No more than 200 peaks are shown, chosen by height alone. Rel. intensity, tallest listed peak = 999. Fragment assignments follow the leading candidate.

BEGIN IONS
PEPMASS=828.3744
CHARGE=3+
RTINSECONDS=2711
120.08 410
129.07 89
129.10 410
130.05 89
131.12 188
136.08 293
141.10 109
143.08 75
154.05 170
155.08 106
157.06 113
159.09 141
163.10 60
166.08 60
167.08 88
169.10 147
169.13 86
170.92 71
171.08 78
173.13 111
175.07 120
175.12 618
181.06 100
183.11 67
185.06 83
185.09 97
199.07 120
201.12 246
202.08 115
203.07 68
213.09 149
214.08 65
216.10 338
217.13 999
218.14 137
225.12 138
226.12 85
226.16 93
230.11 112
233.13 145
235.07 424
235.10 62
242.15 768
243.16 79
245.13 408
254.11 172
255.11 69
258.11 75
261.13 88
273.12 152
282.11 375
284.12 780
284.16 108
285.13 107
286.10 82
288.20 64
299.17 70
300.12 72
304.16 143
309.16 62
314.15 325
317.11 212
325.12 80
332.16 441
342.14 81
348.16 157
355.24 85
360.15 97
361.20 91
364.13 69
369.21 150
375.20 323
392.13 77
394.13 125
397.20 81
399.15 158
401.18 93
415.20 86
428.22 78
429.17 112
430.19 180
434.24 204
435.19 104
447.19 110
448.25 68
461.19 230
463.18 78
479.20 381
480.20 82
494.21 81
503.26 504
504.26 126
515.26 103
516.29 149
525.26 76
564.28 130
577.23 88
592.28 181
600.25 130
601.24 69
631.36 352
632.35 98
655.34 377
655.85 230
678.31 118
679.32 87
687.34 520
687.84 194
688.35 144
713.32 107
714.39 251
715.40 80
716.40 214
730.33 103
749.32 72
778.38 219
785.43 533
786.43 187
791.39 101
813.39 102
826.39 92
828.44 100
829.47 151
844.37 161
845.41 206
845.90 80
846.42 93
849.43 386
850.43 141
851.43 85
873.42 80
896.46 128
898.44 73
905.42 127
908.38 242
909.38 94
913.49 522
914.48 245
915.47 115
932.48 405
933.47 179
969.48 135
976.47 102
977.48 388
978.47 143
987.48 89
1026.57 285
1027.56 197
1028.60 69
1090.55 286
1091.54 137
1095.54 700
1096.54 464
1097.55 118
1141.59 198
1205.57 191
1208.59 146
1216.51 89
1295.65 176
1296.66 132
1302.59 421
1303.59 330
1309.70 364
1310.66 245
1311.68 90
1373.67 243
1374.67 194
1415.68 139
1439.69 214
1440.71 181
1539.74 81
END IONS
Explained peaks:
y1: 175.12
y2: 304.16
y3: 375.20
y4: 503.26
y5: 631.36
y6: 778.38
y7: 849.43
y8: 977.48
y9: 1090.55
y10: 1205.57
y12: 1373.67
y12++: 687.34
y15++: 845.41
b2: 203.07
b3: 300.12
b4: 447.19
y6-CH4SO: 714.39
y7-CH4SO: 785.43
y8-CH4SO: 913.49
y9-CH4SO: 1026.57
y10-CH4SO: 1141.59
y12-CH4SO++: 655.34
y15-CH4SO++: 813.39
b2-H2O: 185.06
b3-H2O: 282.11
b4-H2O: 429.17
a2: 175.07
int. DPA: 284.12
int. SPF-H2O: 314.15
int. SND: 317.11
int. SPF: 332.16
int. SM[+15.9949]I: 348.16
int. DPAD: 399.15
int. ADIQ: 428.22
int. ISND: 430.19
int. SM[+15.9949]IS: 435.19
int. PFSM[+15.9949]: 479.20
int. PFSM[+15.9949]I: 592.28
int. PFSM[+15.9949]IS: 679.32
immonium F: 120.08
int. DPA isotope: 285.13
int. PFSM[+15.9949] isotope: 480.20
y4 isotope: 504.26
y12-CH4SO++ isotope: 655.85
y12++ isotope: 687.84
y12++ 2nd isotope: 688.35
y6-CH4SO isotope: 715.40
y7-CH4SO isotope: 786.43
y7 isotope: 850.43
y7 2nd isotope: 851.43
y9-CH4SO isotope: 1027.56
y12 isotope: 1374.67
Peptide call: DSPFSM[+15.9949]ISNDPADIQAM[+15.9949]KQAER - 98%
Mods: oxidation on M6 and oxidation on M17
Molecular formula: C102H163N29O39S2
Error: -3.6 ppm
Neutral mass: 2482.101 Da

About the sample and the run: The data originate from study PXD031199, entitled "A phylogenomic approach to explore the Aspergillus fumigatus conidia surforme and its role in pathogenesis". Conditions of this sample: material: conidial surface peptides (trypsin shaving); medium: potato dextrose agar. The digesting enzyme was trypsin. Source instrument: Q Exactive HF.